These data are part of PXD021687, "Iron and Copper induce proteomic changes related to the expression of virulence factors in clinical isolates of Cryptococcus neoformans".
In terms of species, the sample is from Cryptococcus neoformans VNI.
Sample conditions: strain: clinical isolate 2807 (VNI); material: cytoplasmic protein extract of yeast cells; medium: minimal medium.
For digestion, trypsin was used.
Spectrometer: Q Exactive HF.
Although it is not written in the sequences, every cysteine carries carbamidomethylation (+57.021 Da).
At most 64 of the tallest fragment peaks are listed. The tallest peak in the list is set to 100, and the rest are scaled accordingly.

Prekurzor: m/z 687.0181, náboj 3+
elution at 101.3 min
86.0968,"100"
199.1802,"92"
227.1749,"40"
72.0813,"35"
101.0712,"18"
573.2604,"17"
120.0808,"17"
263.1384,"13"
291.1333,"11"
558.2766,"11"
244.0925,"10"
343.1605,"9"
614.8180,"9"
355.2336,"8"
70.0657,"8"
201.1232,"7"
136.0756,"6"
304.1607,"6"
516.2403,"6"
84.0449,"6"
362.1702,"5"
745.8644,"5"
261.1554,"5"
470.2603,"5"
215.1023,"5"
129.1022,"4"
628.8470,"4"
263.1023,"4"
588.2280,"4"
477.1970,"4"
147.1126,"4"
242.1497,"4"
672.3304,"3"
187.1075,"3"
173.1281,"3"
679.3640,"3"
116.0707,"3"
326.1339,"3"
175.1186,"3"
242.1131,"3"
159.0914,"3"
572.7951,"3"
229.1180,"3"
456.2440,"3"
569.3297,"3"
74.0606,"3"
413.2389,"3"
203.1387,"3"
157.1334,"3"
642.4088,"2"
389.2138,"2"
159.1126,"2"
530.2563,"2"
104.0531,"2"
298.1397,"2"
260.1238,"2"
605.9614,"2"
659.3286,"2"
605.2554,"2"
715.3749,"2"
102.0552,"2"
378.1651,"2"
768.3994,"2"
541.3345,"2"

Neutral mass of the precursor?
The m/z less the proton mass (1.00728), all multiplied by 3, is 2058.032 Da.

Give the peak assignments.
147.1126 [y1 +K], 74.0606 [y1 2+], 261.1554 [y3 +GG], 389.2138 [y4 +Q], 768.3994 [y7 +HEL], 558.2766 [y10 2+ +PSY], 614.8180 [y11 2+ +L], 672.3304 [y12 2+ +D], 745.8644 [y13 2+ +F], 227.1749 [b2 +LI], 355.2336 [b3 +Q], 470.2603 [b4 +D], 569.3297 [b5 +V], 129.1022 [y1-H2O], 187.1075 [y2-NH3], 199.1802 [a2], 541.3345 [a5], 201.1232 [DL-CO internal], 215.1023 [DV internal], 229.1180 [DL internal], 242.1497 [IQ internal], 244.0925 [QD internal], 263.1023 [FD internal], 343.1605 [QDV internal], 362.1702 [DVF internal], 456.2440 [IQDV internal], 477.1970 [DVFD internal], 70.0657 [Imm-P], 72.0813 [Imm-V], 84.0449 [Imm-E-H2O], 86.0968 [Imm-L/I], 101.0712 [Imm-Q], 102.0552 [Imm-E], 120.0808 [Imm-F], 136.0756 [Imm-Y]

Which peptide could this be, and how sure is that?
LIQDVFDLPSYHELQGGK - 90%

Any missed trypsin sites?
There are none.

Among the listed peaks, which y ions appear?
y1, y3, y4, y7, y10, y11, y12 and y13.

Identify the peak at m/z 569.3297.
m/z 569.3297 is labelled b5, which refers to the first 5 residues (LIQDV), charge 1+.